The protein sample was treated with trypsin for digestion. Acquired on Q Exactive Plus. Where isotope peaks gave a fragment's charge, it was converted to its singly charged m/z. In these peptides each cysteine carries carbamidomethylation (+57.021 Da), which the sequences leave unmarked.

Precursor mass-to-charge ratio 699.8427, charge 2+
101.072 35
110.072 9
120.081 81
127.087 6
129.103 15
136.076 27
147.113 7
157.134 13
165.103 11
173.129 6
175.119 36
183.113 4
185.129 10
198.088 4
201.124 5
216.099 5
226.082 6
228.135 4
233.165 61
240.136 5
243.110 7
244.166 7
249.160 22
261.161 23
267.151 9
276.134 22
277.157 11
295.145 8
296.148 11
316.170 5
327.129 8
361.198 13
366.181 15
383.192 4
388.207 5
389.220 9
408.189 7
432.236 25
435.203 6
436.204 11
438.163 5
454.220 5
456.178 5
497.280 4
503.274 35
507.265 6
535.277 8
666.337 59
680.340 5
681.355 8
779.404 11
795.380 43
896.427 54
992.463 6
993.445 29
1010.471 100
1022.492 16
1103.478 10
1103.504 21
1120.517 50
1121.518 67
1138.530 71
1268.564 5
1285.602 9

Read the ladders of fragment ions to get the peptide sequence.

Given a precursor m/z of 699.8427 and a charge of 2+, the neutral mass equals 1397.671 Da.

The y ladder begins at 19.018 (water plus a proton) and is read from the C-terminus:
y1 175.119: +156.101 = R
y2 361.198: +186.079 = W
y3 432.236: +71.038 = A
y4 503.274: +71.038 = A
y5 666.337: +163.063 = Y
y6 795.380: +129.043 = E
y8 1010.471: +215.091 = a gap that may be N + T, or Q + S (this step gives no order)
y9 1138.530: +128.059 = Q
y10 1285.602: +147.072 = F
Spacing between the final y ion and MH+: 113.08 = L/I

Series: b; read from: N-terminus; start: a proton (1.007):
b2 261.161: +260.154 = a gap that may be F + L/I (this step gives no order)
b3 389.220: +128.059 = Q

Putting the steps together: LFQ[215.091 Da]EYAAWR. This is not a full sequence. Leu and Ile weigh the same, so both are written L.

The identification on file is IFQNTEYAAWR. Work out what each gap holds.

NT accounts for the 215.091 gap (calc. 215.091).
Its calculated mass is 1397.673 Da, and the precursor gives 1397.671.

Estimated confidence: 99%
Assignments:
101.072: imm. Q
120.081: imm. F
136.076: imm. Y
175.119: y1
198.088: int. NT-H2O
216.099: int. NT
233.165: a2
243.110: int. QN
261.161: b2
276.134: int. FQ
361.198: y2
389.220: b3
432.236: y3
503.274: y4
666.337: y5
795.380: y6
992.463: y8-H2O
993.445: y8-NH3
1010.471: y8
1120.517: y9-H2O
1121.518: y9-H2O isotope
1138.530: y9
1268.564: y10-NH3
1285.602: y10